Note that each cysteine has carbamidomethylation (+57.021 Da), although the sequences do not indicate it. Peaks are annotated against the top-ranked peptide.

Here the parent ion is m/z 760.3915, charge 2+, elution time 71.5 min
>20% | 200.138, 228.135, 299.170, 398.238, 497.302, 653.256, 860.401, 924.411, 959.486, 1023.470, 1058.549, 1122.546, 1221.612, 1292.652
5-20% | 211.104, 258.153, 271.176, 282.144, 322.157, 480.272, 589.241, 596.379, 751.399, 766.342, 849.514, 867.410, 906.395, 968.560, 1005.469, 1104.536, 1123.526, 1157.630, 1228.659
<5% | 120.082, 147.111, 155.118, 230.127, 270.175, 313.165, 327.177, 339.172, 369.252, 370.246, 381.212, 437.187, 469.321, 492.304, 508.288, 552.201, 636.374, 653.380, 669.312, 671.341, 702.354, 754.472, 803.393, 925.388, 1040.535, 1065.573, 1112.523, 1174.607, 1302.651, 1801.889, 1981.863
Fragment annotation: y2 at 322.157; y3 at 437.187; y4 at 552.201; y5 at 653.256; y6 at 766.342; y8 at 924.411; y9 at 1023.470; y10 at 1122.546; y11 at 1221.612; y12 at 1292.652; b2 at 228.135; b3 at 299.170; b4 at 398.238; b5 at 497.302; b6 at 596.379; b10 at 968.560; y7-CH4SO at 803.393; y8-H2O at 906.395; y9-CH4SO at 959.486; y9-H2O at 1005.469; y10-CH4SO at 1058.549; y10-H2O at 1104.536; y12-CH4SO at 1228.659; b2-NH3 at 211.104; b3-NH3 at 282.144; b4-NH3 at 381.212; b5-NH3 at 480.272; b7-NH3 at 636.374; b9-H2O at 849.514; b11-H2O at 1065.573; a2 at 200.138; a3 at 271.176; a4 at 370.246; precursor-H2O++ at 751.399; AVVV internal at 369.252
Best match: NIAVVVGTITDDM(ox)R (prob. 99%)
Molecular formula: C63H110N18O23S; Calculated mass: 1518.7712 Da; Mass error: -1.8 ppm; Order not shown by the fragments: N1-I2, G7-T8, M13-R14

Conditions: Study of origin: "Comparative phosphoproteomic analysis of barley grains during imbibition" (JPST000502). Conditions of this sample: organism: Hordeum vulgare; strain: Golden Promise; material: embryo; extract: phosphopeptide enrichment (HAMMOC, titania). The peptides come from proteins digested with trypsin. Measurements were performed with TripleTOF 5600 as the instrument.